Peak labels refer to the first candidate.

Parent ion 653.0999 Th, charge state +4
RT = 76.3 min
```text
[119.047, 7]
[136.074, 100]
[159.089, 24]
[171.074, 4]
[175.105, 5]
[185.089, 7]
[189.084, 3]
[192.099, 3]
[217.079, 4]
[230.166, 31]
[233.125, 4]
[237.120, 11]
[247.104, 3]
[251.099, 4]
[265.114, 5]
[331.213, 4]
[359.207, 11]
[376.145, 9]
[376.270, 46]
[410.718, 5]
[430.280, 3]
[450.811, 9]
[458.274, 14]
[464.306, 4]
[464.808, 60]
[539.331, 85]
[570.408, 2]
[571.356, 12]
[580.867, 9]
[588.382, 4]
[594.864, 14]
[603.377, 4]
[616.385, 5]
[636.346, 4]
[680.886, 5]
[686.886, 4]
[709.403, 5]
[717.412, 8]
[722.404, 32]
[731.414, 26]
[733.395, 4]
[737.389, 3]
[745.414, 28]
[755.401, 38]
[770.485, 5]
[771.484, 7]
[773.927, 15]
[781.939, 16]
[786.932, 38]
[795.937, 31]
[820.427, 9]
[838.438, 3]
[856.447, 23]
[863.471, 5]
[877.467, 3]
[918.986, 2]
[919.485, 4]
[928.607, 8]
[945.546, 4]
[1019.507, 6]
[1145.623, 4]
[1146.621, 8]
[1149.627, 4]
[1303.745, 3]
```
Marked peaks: 376.270 = y1 +K(tmt); 539.331 = y2 +Y; 755.401 = y4 +TD; 856.447 = y5 +T; 1019.507 = y6 +Y; 359.207 = b1 +(tmt)-E; 458.274 = b2 +V; 571.356 = b3 +I; 928.607 = b4 +K(tmt); 464.808 = b4²⁺; 594.864 = b6²⁺ +PY; 1303.745 = b7 +D; 745.414 = b8²⁺ +W; 795.937 = b9²⁺ +T; 877.467 = b10²⁺ +Y; 636.346 = y3-H2O; 737.389 = y4-H2O; 838.438 = y5-H2O; 786.932 = b9-H2O²⁺; 918.986 = b11-H2O²⁺; 919.485 = b11-NH3²⁺; 331.213 = a1; 430.280 = a2; 189.084 = internal-TD-CO; 217.079 = internal-TD; 237.120 = internal-TY-CO; 247.104 = internal-TY-H2O; 265.114 = internal-TY; 376.145 = internal-PYD; 570.408 = internal-VIK(tmt); 733.395 = internal-K(tmt)PYD; 136.074 = Imm-Y; 159.089 = Imm-W; 230.166 = tag ion
Top hit: (tmt)-EVIK(tmt)PYDWTYTTDYK(tmt)
Estimated probability: 99%
Molecular formula: C115[13C]12H188N21[15N]3O34 | Theoretical neutral mass: 2608.4033 Da | Backbone bonds with an ion: 12 of 14 | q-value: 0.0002 | Protein match: TIP41-like protein (Tiprl, Q8BH58) | Measured neutral mass: 2608.370 Da

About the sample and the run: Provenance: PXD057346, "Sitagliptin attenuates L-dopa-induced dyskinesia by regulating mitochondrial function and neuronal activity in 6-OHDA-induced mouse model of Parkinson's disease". The sample under study is from Mus musculus. Proteolysis was carried out with trypsin. Spectra were recorded on Orbitrap Exploris 240 using HCD fragmentation.